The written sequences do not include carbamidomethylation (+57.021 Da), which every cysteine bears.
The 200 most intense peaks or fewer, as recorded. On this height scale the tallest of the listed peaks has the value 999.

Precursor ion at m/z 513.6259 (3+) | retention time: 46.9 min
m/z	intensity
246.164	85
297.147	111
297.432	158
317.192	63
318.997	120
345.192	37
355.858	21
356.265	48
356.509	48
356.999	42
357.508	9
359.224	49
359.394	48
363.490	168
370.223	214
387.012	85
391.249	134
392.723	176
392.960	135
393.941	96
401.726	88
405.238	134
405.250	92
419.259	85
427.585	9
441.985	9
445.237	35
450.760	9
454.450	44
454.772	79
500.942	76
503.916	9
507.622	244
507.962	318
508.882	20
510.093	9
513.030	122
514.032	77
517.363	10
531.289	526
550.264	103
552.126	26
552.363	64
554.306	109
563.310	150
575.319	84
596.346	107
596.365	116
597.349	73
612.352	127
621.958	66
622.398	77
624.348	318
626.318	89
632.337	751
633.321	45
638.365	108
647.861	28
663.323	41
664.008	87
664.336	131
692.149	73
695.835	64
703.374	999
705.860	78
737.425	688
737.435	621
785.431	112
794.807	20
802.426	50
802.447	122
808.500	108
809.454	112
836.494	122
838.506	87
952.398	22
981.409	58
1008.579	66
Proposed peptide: N(deam)GRVPVLVATDVAAR
Conf.: 85%
Not ruled out: none in contention
Molecular formula: C66H115N21O21
Calculated monoisotopic mass: 1537.8576 Da
Error: -1.1 ppm
Explained intensity: 44%
Backbone bonds with an ion: 6 of 14
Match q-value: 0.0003
Source protein: RNA helicase (CHLRE_06g291150v5, A0A2K3DQE6)
Position in protein: 630-644
Measured neutral mass: 1537.856 Da
Assigned peaks: 317.192 y3; 392.723 y8-H2O(2+); 401.726 y8(2+); 507.622 precursor-H2O(3+); 531.289 y5; 624.348 b6; 632.337 y6; 638.365 b13-H2O(2+); 703.374 y7; 737.435 b7; 785.431 y8-NH3; 802.447 y8; 808.500 a8; 836.494 b8; 1008.579 b10

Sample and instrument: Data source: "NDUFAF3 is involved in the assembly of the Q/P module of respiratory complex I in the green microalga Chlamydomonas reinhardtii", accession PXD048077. The sample was sourced from Chlamydomonas reinhardtii. The sample: material: purified mitochondria; extract: immunoprecipitation eluate. The protein sample was treated with trypsin for digestion. Mass spectrometer: Q Exactive.